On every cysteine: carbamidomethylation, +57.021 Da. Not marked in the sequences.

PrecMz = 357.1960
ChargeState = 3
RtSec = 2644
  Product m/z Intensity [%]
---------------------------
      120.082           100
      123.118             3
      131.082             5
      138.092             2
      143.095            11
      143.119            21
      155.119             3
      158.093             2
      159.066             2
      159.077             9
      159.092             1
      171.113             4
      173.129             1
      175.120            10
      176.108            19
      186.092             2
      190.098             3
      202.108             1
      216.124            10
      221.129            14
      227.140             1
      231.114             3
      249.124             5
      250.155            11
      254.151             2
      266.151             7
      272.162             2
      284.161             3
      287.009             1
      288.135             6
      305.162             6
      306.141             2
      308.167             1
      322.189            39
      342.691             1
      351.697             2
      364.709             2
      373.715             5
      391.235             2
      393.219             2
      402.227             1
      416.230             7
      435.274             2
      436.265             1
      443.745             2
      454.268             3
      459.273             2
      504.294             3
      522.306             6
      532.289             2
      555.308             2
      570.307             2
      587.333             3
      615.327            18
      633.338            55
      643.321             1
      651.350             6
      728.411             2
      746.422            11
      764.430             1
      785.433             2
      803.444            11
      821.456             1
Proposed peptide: FTGLESIFR (99%)
Modifications: none
Theoretical neutral mass: 1068.5604 Da
Error: +5.4 ppm
Matched intensity: 70%
Bonds covered: 7 of 8
From protein: Prostaglandin reductase 3 (PTGR3, Q8N4Q0)
Species: Homo sapiens
Precursor neutral mass: 1068.566 Da
Order taken from the database: F1-T2
Fragment matches: immonium F (120.082); internal TG-CO (131.082); internal GL-CO (143.119); y1-NH3 (158.093); internal TG (159.077); internal GL (171.113); y1 (175.120); a2 (221.129); b2-H2O (231.114); b2 (249.124); internal TGL-H2O (254.151); internal TGL (272.162); b3-H2O (288.135); y2-NH3 (305.162); y2 (322.189); y6-H2O²⁺ (373.715); y7-H2O²⁺ (402.227); y3 (435.274); y4-H2O (504.294); y4 (522.306); y5-H2O (633.338); y5 (651.350); y6-H2O (746.422); y6 (764.430); y7-H2O (803.444); y7 (821.456)

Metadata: The specimen is from Homo sapiens. Protein digestion was performed with trypsin. Peptides were fragmented with HCD.